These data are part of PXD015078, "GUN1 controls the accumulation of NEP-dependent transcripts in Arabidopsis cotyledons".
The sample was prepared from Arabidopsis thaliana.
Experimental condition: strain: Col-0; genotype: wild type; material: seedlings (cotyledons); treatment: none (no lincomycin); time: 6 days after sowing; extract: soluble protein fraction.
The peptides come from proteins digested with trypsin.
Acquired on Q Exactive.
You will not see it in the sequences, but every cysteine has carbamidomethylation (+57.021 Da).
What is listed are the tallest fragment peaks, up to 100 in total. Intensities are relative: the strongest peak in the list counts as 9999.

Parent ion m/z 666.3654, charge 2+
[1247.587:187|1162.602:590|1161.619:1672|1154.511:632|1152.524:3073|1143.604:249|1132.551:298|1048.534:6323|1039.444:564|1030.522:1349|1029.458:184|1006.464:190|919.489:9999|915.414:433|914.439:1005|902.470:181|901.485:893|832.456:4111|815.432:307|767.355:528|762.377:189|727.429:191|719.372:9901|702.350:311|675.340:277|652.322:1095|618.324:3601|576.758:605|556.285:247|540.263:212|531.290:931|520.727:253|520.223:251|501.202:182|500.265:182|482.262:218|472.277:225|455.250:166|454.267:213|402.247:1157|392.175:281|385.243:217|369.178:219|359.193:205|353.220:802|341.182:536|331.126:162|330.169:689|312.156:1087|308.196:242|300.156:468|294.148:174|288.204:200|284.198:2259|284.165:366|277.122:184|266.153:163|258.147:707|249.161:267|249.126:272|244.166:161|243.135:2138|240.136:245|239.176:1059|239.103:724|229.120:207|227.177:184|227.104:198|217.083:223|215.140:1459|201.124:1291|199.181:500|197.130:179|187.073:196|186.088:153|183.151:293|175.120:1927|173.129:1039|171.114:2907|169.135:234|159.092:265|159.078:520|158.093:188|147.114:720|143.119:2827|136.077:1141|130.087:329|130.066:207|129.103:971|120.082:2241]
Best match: GLLESITSENLR (prob. 0.99)
PTMs: none | Calculated mass: 1330.7092 Da | Mass error: +5.3 ppm | Explained intensity: 69% | Bonds covered: 10 of 11 | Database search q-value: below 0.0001 | Neutral mass: 1330.716 Da
Peak annotations:
143.12: a2
158.09: y1-NH3
171.11: b2
173.13: int. SI-CO
175.12: y1
197.13: int. IT-H2O
199.18: int. LL-CO
201.12: int. SI
215.14: int. IT
217.08: int. ES
227.18: int. LL
243.14: int. LE
284.20: b3
288.20: y2
312.16: int. LES-H2O
330.17: int. LES
331.13: int. SEN
402.25: y3
482.26: b5-H2O
531.29: y4
618.32: y5
702.35: y6-NH3
719.37: y6
815.43: y7-NH3
832.46: y7
901.49: y8-H2O
902.47: y8-NH3
919.49: y8
1030.52: y9-H2O
1048.53: y9
1143.60: y10-H2O
1161.62: y10